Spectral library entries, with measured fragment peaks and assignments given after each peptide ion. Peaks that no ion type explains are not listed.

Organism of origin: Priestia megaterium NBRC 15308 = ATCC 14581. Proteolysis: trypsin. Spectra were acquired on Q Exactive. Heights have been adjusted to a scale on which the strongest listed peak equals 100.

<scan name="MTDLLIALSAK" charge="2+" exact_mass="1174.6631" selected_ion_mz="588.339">
<mz>84.081 86.097 104.053 129.102 130.086 147.113 185.128 199.181 201.123 205.100 215.085 217.082 218.150 227.175 229.117 233.095 298.212 305.182 330.110 330.165 342.201 348.122 418.265 489.303 602.385 715.470</mz>
<intensity>29.2 69.7 100.0 38.1 13.2 24.4 7.0 5.8 13.5 35.0 13.6 9.4 6.6 9.8 8.3 16.8 7.7 22.2 26.2 11.9 11.6 28.9 8.3 21.7 22.2 9.9</intensity>
<assignment>"imm K-NH3" "imm L/I" "imm M" "y1-H2O" "y1-NH3" "y1" "IA internal" "LL-CO internal" "y2-NH3" "a2" "b2-H2O" "TD internal" "y2" "LL internal" "DL internal" "b2" "LIA internal" "y3" "b3-H2O" "TDL internal" "DLL internal" "b3" "y4" "y5" "y6" "y7"</assignment>
</scan>
Confidence: confident, 99%

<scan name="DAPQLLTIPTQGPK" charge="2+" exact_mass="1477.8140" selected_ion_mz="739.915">
<mz>129.102 130.086 147.113 197.129 198.123 215.139 226.118 226.155 244.165 266.114 301.186 339.202 384.189 412.181 429.243 452.286 525.263 530.295 609.332 627.346 841.477 954.562 1067.645</mz>
<intensity>9.9 4.9 5.9 8.5 11.1 20.3 100.0 5.2 4.5 4.6 18.9 38.3 6.5 5.1 5.2 5.5 7.6 4.4 13.9 98.3 30.9 20.5 11.1</intensity>
<assignment>"y1-H2O" "y1-NH3" "y1" "LT-H2O internal" "PQ-CO internal" "LT internal" "PQ internal" "y2-H2O" "y2" "b3-H2O" "y3" "PQL internal" "a4" "b4" "y4" "PQLL internal" "b5" "y5" "y6-H2O" "y6" "y8" "y9" "y10"</assignment>
</scan>
Confidence: confident, 99%